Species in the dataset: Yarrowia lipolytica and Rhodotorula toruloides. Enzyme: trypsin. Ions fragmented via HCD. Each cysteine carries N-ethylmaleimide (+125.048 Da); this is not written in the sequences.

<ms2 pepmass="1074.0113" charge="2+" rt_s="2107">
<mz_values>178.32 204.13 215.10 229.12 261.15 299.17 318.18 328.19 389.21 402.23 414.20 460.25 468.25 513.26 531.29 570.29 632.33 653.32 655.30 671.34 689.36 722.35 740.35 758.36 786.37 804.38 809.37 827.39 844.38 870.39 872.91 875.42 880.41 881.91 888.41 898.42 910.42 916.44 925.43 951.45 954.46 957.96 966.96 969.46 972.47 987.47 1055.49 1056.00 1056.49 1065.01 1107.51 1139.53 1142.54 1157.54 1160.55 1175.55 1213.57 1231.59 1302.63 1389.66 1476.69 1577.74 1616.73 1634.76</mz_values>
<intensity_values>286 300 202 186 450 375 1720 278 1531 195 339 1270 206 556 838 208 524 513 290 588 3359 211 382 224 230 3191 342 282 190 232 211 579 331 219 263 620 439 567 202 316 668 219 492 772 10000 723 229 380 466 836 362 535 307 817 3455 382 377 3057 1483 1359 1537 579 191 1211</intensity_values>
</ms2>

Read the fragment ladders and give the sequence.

Charge 2+ and m/z 1074.0113 put the neutral mass of the precursor at 2146.008 Da.

y series (read from the C-terminus; start 19.018, water plus a proton):
y2 204.13: +185.11 = tentatively G + K, order unknown
y3 261.15: +57.02 = G
y4 318.18: +57.03 = G
y5 389.21: +71.03 = A
y6 460.25: +71.04 = A
y7 531.29: +71.04 = A
y8 632.33: +101.04 = T
y9 689.36: +57.03 = G
y10 804.38: +115.02 = maybe D
y11 875.42: +71.04 = A
y12 972.47: +97.05 = P
y14 1160.55: +188.08 = tentatively G + M, or S + T, order unknown
y15 1231.59: +71.04 = A
y16 1302.63: +71.04 = A
y17 1389.66: +87.03 = S
y18 1476.69: +87.03 = S
y19 1577.74: +101.05 = T
y20 1634.76: +57.02 = G
From the end of the y ladder to the whole peptide (MH+): 512.26 = a gap of unknown composition

b ions: N-terminus first, starting mass one proton (1.007):
b2 215.10: +214.09 = tentatively D + V, order unknown
b3 328.19: +113.09 = L/I
b5 513.26: +185.07 = tentatively A + N, or G + Q, order unknown
b6 570.29: +57.03 = G
b7 671.34: +101.05 = T
b8 758.36: +87.02 = S
b10 916.44: +158.08 = tentatively A + S, or G + T, order unknown
b11 987.47: +71.03 = A
b13 1175.55: +188.08 = tentatively G + M, or S + T, order unknown
b 1616.73: +441.18 = a gap of unknown composition

Result: [214.09]L[185.07]GTSSAA[188.08]PA[115.02]GTAAAGG[185.11], incomplete where a mass is shown. Leu and Ile weigh the same, so both are written L.

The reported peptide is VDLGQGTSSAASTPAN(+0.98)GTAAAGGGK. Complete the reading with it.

- VD: calculated 214.095, observed 214.09
- GQ: calculated 185.080, observed 185.07
- ST: calculated 188.080, observed 188.08
- N(+0.98): calculated 115.027, observed 115.02
- GK: calculated 185.116, observed 185.11
Total: 2146.014 Da calculated, 2146.008 Da from the precursor.

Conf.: confident, 99%
Peak assignments:
y2 204.13
b2 215.10
DL internal 229.12
y3 261.15
LGQ internal 299.17
y4 318.18
b3 328.19
y5 389.21
DLGQ internal 414.20
y6 460.25
b5 513.26
y7 531.29
b6 570.29
y8 632.33
b7-H2O 653.32
b7 671.34
y9 689.36
b8-H2O 740.35
b8 758.36
y10-H2O 786.37
y10 804.38
y20-NH3 2+ 809.37
b9-H2O 827.39
y21-H2O 2+ 872.91
y11 875.42
y21 2+ 881.91
b10-H2O 898.42
y22 2+ 910.42
b10 916.44
y12-H2O 954.46
y23-H2O 2+ 957.96
y23 2+ 966.96
b11-H2O 969.46
y12 972.47
b11 987.47
b12-H2O 1056.49
precursor-H2O 2+ 1065.01
y14-H2O 1142.54
b13-H2O 1157.54
y14 1160.55
b13 1175.55
y15-H2O 1213.57
y15 1231.59
y16 1302.63
y17 1389.66
y18 1476.69
y19 1577.74
b18 1616.73
y20 1634.76